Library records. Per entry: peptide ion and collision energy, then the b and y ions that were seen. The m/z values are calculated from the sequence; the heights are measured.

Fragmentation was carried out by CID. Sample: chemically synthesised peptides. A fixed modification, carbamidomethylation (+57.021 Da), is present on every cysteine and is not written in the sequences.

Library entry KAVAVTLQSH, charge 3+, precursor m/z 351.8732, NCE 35
• 122.058 — 1 "y2++"
• 150.108 — 1 "b3++"
• 156.077 — 55 "y1+"
• 186.087 — 5 "y3++"
• 200.139 — 1 "b2+"
• 235.160 — 14 "b5++"
• 242.629 — 60 "y4++"
• 243.109 — 60 "y2+"
• 285.684 — 64 "b6++"
• 293.153 — 96 "y5++"
• 299.208 — 4 "b3+"
• 342.226 — 86 "b7++"
• 342.687 — 86 "y6++"
• 370.245 — 38 "b4+"
• 371.167 — 100 "y3+"
• 378.206 — 3 "y7++"
• 406.255 — 20 "b8++"
• 449.771 — 13 "b9++"
• 463.259 — 5 "y9++"
• 469.313 — 83 "b5+"
• 484.251 — 60 "y4+"
• 570.361 — 37 "b6+"
• 585.299 — 25 "y5+"
• 683.445 — 3 "b7+"
• 684.367 — 1 "y6+"
• 755.405 — 1 "y7+"

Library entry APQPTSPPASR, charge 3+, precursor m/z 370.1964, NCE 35
• 167.098 — 1 "y3++"
• 169.097 — 3 "b2+"
• 175.119 — 3 "y1+"
• 215.624 — 7 "y4++"
• 262.151 — 4 "y2+"
• 264.150 — 69 "y5++"
• 297.156 — 4 "b3+"
• 333.188 — 16 "y3+"
• 358.190 — 19 "y7++"
• 394.208 — 1 "b4+"
• 430.241 — 100 "y4+"
• 470.746 — 1 "y9++"
• 495.256 — 2 "b5+"
• 519.272 — 1 "y10++"
• 527.294 — 9 "y5+"
• 582.288 — 3 "b6+"

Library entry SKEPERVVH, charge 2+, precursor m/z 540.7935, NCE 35
• 156.077 — 20 "y1+"
• 216.134 — 17 "b2+"
• 255.145 — 4 "y2+"
• 286.140 — 6 "b5++"
• 320.182 — 2 "y5++"
• 345.177 — 36 "b3+"
• 354.214 — 4 "y3+"
• 364.190 — 2 "b6++"
• 433.230 — 11 "y7++"
• 442.230 — 7 "b4+"
• 463.259 — 36 "b8++"
• 497.277 — 23 "y8++"
• 510.315 — 36 "y4+"
• 571.272 — 5 "b5+"
• 639.357 — 7 "y5+"
• 727.373 — 7 "b6+"
• 736.410 — 100 "y6+"
• 826.442 — 9 "b7+"
• 865.453 — 39 "y7+"
• 925.510 — 76 "b8+"
• 993.548 — 1 "y8+"

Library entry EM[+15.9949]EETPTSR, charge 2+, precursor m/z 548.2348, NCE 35
• 175.119 — 1 "y1+"
• 262.151 — 4 "y2+"
• 277.085 — 2 "b2+"
• 281.153 — 1 "y5++"
• 363.199 — 2 "y3+"
• 406.128 — 1 "b3+"
• 410.196 — 2 "y7++"
• 460.251 — 100 "y4+"
• 483.713 — 3 "y8++"
• 535.170 — 3 "b4+"
• 561.299 — 38 "y5+"
• 636.218 — 2 "b5+"
• 690.342 — 8 "y6+"
• 733.271 — 1 "b6+"
• 819.384 — 13 "y7+"
• 834.319 — 2 "b7+"
• 921.351 — 1 "b8+"
• 966.420 — 1 "y8+"

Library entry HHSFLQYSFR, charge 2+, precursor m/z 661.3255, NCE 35
• 275.125 — 36 "b2+"
• 322.187 — 4 "y2+"
• 362.157 — 1 "b3+"
• 375.688 — 1 "b6++"
• 407.216 — 1 "y6++"
• 409.219 — 4 "y3+"
• 457.219 — 5 "b7++"
• 509.226 — 2 "b4+"
• 524.267 — 1 "y8++"
• 572.283 — 7 "y4+"
• 574.270 — 2 "b9++"
• 592.796 — 100 "y9++"
• 622.310 — 6 "b5+"
• 700.341 — 6 "y5+"
• 750.368 — 3 "b6+"
• 813.425 — 4 "y6+"
• 913.432 — 4 "b7+"
• 960.494 — 22 "y7+"
• 1000.464 — 1 "b8+"
• 1047.526 — 93 "y8+"
• 1147.532 — 3 "b9+"
• 1184.585 — 6 "y9+"

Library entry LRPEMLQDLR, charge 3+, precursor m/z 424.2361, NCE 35
• 144.605 — 1 "y2++"
• 175.119 — 2 "y1+"
• 202.119 — 1 "y3++"
• 248.648 — 1 "b4++"
• 266.148 — 12 "y4++"
• 270.192 — 5 "b2+"
• 288.203 — 8 "y2+"
• 314.168 — 13 "b5++"
• 322.690 — 15 "y5++"
• 367.245 — 1 "b3+"
• 370.710 — 100 "b6++"
• 388.210 — 2 "y6++"
• 403.230 — 30 "y3+"
• 434.739 — 33 "b7++"
• 452.731 — 1 "y7++"
• 492.253 — 11 "b8++"
• 496.288 — 5 "b4+"
• 501.258 — 9 "y8++"
• 531.289 — 73 "y4+"
• 548.795 — 2 "b9++"
• 579.308 — 1 "y9++"
• 627.328 — 37 "b5+"
• 644.373 — 7 "y5+"
• 740.412 — 9 "b6+"
• 775.413 — 1 "y6+"
• 868.471 — 1 "b7+"

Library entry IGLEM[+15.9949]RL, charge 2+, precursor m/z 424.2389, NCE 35
• 132.102 — 2 "y1+"
• 171.113 — 16 "b2+"
• 282.644 — 2 "y4++"
• 284.197 — 11 "b3+"
• 288.203 — 6 "y2+"
• 339.186 — 76 "y5++"
• 358.692 — 15 "b6++"
• 367.697 — 28 "y6++"
• 413.239 — 12 "b4+"
• 435.238 — 35 "y3+"
• 560.275 — 1 "b5+"
• 564.281 — 68 "y4+"
• 677.365 — 49 "y5+"
• 716.376 — 5 "b6+"
• 734.387 — 100 "y6+"

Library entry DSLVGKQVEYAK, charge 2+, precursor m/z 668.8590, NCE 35
• 203.066 — 1 "b2+"
• 218.150 — 4 "y2+"
• 316.150 — 13 "b3+"
• 369.195 — 1 "y6++"
• 381.213 — 17 "y3+"
• 414.235 — 1 "b8++"
• 415.219 — 6 "b4+"
• 433.243 — 2 "y7++"
• 461.753 — 8 "y8++"
• 472.240 — 2 "b5+"
• 478.756 — 1 "b9++"
• 510.256 — 9 "y4+"
• 511.287 — 21 "y9++"
• 560.288 — 1 "b10++"
• 567.830 — 18 "y10++"
• 600.335 — 2 "b6+"
• 609.324 — 10 "y5+"
• 611.346 — 63 "y11++"
• 728.394 — 4 "b7+"
• 737.383 — 20 "y6+"
• 827.462 — 5 "b8+"
• 865.478 — 13 "y7+"
• 922.499 — 100 "y8+"
• 956.505 — 17 "b9+"
• 1021.568 — 23 "y9+"
• 1119.568 — 5 "b10+"
• 1134.652 — 1 "y10+"
• 1190.605 — 8 "b11+"

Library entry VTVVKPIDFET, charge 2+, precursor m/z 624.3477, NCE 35
• 201.123 — 7 "b2+"
• 249.108 — 5 "y2+"
• 264.181 — 1 "b5++"
• 300.192 — 5 "b3+"
• 369.250 — 1 "b7++"
• 396.177 — 4 "y3+"
• 399.260 — 23 "b4+"
• 425.221 — 1 "y7++"
• 426.763 — 1 "b8++"
• 500.297 — 7 "b9++"
• 511.203 — 4 "y4+"
• 524.290 — 12 "y9++"
• 527.355 — 10 "b5+"
• 564.819 — 100 "b10++"
• 574.814 — 8 "y10++"
• 624.408 — 1 "b6+"
• 721.340 — 22 "y6+"
• 737.492 — 12 "b7+"
• 849.435 — 25 "y7+"
• 852.519 — 16 "b8+"
• 948.504 — 21 "y8+"
• 999.587 — 23 "b9+"
• 1047.572 — 21 "y9+"
• 1128.630 — 10 "b10+"
• 1148.620 — 2 "y10+"

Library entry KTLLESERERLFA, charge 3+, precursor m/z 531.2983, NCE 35
• 172.121 — 1 "b3++"
• 228.663 — 1 "b4++"
• 230.150 — 1 "b2+"
• 237.123 — 1 "y2+"
• 253.658 — 1 "y4++"
• 293.184 — 1 "b5++"
• 318.179 — 1 "y5++"
• 336.700 — 1 "b6++"
• 343.234 — 1 "b3+"
• 350.207 — 1 "y3+"
• 396.230 — 1 "y6++"
• 456.318 — 1 "b4+"
• 460.751 — 1 "y7++"
• 504.267 — 15 "y8++"
• 506.309 — 4 "y4+"
• 543.793 — 1 "b9++"
• 568.788 — 7 "y9++"
• 585.361 — 3 "b5+"
• 621.844 — 1 "b10++"
• 625.330 — 23 "y10++"
• 635.351 — 2 "y5+"
• 678.386 — 1 "b11++"
• 681.872 — 86 "y11++"
• 732.396 — 100 "y12++"
• 791.452 — 1 "y6+"
• 801.435 — 1 "b7+"
• 920.495 — 1 "y7+"
• 957.536 — 1 "b8+"
• 1007.527 — 1 "y8+"
• 1086.579 — 1 "b9+"
• 1136.569 — 1 "y9+"
• 1242.680 — 1 "b10+"
• 1249.654 — 1 "y10+"
• 1355.764 — 1 "b11+"